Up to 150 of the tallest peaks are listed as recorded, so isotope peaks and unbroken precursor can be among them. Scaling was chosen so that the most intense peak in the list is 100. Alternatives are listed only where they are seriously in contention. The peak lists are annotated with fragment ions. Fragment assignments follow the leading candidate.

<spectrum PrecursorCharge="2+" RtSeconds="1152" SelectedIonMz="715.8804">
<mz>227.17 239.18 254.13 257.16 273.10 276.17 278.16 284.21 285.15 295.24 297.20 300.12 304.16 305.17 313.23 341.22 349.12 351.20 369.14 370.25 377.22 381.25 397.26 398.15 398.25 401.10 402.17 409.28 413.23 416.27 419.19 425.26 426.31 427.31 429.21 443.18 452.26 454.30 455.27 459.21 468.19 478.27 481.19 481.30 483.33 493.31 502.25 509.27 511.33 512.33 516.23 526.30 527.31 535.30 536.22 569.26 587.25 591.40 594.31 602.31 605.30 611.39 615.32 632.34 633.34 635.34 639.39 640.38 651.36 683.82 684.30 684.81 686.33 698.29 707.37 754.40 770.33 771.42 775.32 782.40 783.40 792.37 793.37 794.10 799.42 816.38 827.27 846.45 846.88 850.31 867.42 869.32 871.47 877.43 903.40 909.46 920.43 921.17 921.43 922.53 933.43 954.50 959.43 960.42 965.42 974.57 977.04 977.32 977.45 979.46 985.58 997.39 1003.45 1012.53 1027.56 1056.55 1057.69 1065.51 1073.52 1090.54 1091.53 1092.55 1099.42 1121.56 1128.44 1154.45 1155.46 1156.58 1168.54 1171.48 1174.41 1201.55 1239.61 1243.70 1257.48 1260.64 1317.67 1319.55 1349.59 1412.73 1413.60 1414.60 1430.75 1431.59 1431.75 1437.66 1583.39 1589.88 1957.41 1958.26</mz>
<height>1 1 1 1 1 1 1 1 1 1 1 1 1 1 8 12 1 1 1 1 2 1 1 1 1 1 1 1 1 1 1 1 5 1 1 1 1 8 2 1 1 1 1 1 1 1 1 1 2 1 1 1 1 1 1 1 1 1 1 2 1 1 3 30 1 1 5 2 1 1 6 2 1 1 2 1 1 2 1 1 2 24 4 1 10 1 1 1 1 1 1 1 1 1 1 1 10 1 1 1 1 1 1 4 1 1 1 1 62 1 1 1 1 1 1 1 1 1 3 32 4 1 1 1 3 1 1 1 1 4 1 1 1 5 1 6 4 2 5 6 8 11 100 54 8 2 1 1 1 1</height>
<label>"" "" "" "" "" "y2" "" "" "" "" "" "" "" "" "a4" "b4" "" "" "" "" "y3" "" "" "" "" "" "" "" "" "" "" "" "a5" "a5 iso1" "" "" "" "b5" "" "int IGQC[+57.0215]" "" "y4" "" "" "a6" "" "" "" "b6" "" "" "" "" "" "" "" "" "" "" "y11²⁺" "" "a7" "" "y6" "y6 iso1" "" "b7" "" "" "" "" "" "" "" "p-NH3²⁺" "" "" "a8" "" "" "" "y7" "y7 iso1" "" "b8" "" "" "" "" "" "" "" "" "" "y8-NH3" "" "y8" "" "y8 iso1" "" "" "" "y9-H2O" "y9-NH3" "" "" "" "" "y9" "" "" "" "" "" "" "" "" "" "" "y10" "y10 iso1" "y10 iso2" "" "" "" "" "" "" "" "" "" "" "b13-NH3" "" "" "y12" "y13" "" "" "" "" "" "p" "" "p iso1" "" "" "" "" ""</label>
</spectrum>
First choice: LGGLIGQC[+57.0215]PGTTTR
Match confidence: near certain, 99%
Calculated monoisotopic mass: 1429.7347 Da
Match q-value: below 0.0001
Neutral mass: 1429.746 Da
Residues the ladder does not order: P9-G10, T13-R14

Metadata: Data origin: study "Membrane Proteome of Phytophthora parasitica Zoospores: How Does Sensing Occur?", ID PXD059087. The sample under study is from Phytophthora nicotianae. Sample conditions: material: zoospore flagella membrane fraction; time: zoospore stage; medium: V8 liquid medium, then 2% water agar for 7 days, zoospores released in water; extract: membrane-enriched (Mem-PER), SDS-PAGE gel band in-gel tryptic digest. Digestion protease: trypsin. These spectra were measured on timsTOF Pro.